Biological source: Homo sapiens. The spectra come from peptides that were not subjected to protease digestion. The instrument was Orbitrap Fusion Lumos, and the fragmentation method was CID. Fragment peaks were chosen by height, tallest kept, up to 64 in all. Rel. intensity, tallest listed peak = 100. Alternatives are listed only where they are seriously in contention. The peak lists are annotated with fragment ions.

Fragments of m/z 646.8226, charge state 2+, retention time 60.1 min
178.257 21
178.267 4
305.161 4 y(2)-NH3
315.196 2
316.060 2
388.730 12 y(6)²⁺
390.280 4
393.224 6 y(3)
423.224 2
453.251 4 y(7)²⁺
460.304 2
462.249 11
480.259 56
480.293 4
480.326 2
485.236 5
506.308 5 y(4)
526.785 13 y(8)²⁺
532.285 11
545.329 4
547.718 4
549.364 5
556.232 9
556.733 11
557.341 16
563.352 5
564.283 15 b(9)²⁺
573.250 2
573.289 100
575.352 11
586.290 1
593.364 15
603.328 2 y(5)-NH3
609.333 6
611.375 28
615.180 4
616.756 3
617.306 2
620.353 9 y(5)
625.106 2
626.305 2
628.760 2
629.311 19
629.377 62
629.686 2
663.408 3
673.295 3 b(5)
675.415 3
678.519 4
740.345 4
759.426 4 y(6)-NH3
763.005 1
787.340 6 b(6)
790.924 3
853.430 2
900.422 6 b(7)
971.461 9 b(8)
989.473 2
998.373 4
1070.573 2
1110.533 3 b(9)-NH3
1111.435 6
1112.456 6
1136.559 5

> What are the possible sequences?
- (-17.03)-QEFERNLARF	99%

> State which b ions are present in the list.
b5, b6, b7, b8 and b9.

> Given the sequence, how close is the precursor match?
From the calculated m/z, 646.8227, an error of -0.2 ppm follows.

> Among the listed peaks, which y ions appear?
y3, y4, y5, y6, y7 and y8.

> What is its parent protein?
Nucleolar transcription factor 1 (UBTF, P17480), residues 170 to 179.